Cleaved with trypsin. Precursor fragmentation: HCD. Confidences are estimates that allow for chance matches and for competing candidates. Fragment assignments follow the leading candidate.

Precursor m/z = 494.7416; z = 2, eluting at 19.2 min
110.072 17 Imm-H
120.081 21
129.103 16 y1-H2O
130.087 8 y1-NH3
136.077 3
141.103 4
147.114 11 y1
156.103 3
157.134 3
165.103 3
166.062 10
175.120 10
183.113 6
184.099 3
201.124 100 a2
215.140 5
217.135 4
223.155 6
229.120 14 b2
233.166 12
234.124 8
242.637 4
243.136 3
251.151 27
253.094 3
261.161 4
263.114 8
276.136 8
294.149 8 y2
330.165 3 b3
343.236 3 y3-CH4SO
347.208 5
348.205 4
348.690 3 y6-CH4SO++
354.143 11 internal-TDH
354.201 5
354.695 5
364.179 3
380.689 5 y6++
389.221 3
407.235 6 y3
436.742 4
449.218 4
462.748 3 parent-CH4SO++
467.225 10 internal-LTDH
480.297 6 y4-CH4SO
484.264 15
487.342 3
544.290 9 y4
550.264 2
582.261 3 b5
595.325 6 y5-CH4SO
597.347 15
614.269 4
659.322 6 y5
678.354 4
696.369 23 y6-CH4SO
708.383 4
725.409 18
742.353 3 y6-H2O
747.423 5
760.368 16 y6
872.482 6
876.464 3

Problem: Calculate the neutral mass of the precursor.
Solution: In daltons, 987.469, from (m/z − 1.00728) × 2.

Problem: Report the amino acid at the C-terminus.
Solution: That is lysine (K).

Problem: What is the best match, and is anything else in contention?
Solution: {"DLTDHLM[Oxidation]K": "99%"}
Probably mixed in: IFQIHTAR/2 at m/z 493.28, with y1 175.120, b2 261.161, y3 347.208, b3 389.221, y4 484.264, y5 597.347, y6 725.409, y7 872.482